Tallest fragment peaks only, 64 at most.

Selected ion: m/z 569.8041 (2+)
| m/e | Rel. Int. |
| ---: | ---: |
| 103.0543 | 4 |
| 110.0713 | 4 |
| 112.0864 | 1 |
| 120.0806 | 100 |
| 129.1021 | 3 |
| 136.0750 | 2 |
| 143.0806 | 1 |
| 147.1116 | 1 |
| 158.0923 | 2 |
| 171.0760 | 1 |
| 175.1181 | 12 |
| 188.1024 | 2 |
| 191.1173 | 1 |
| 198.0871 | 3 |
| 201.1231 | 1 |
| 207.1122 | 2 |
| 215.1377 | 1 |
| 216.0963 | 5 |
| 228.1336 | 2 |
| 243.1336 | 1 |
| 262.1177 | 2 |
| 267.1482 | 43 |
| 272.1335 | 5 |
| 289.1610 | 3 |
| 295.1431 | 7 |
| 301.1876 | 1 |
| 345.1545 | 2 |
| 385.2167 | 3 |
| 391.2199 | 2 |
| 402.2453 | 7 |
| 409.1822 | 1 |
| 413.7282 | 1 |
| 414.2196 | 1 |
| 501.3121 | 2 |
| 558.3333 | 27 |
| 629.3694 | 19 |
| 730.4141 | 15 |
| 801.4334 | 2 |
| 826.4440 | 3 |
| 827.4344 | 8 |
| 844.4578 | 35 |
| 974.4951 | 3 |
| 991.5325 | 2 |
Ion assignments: 112.09 -> R-NH3 immonium; 120.08 -> F immonium; 158.09 -> y1-NH3; 175.12 -> y1; 188.10 -> internal-NT-CO; 198.09 -> internal-NT-H2O; 216.10 -> internal-NT; 228.13 -> internal-IN; 262.12 -> internal-FN; 267.15 -> a2; 272.13 -> y2-NH3; 289.16 -> y2; 295.14 -> b2; 385.22 -> y3-NH3; 402.25 -> y3; 409.18 -> b3; 413.73 -> y8-H2O 2+; 414.22 -> y8-NH3 2+; 501.31 -> y4; 558.33 -> y5; 629.37 -> y6; 730.41 -> y7; 826.44 -> y8-H2O; 827.43 -> y8-NH3; 844.46 -> y8; 974.50 -> y9-NH3; 991.53 -> y9
What it could be:
  FFNTAGVINR (99%)
Mods: none
Elemental formula: C52H79N15O14
Calculated monoisotopic mass: 1137.5931 Da
Error: +0.5 ppm
Matched intensity: 91%
Protein match: Sgn1 protein (DASC09_041940, A0AAV5QR10)
Location: 86-95
Observed mass: 1137.594 Da
Order taken from the database: none

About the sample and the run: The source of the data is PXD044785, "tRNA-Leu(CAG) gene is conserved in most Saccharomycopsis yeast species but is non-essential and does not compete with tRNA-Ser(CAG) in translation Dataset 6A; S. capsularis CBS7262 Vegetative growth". Organism(s): Saccharomycopsis capsularis. Cells scraped from YPD agar; Preomics iST lysis, LysC/trypsin digestion, optional iST column fractionation; C18 nanoLC (60 min for fractions, 180 min for whole lysate) on Q Exactive, DDA top-12 HCD. Experimental condition: strain: CBS7262; material: cells; time: vegetative growth, 3 days; medium: YPD agar. Enzyme used for proteolysis: trypsin. Instrument = Q Exactive. Charge deconvolution was applied to those fragments whose charge was readable.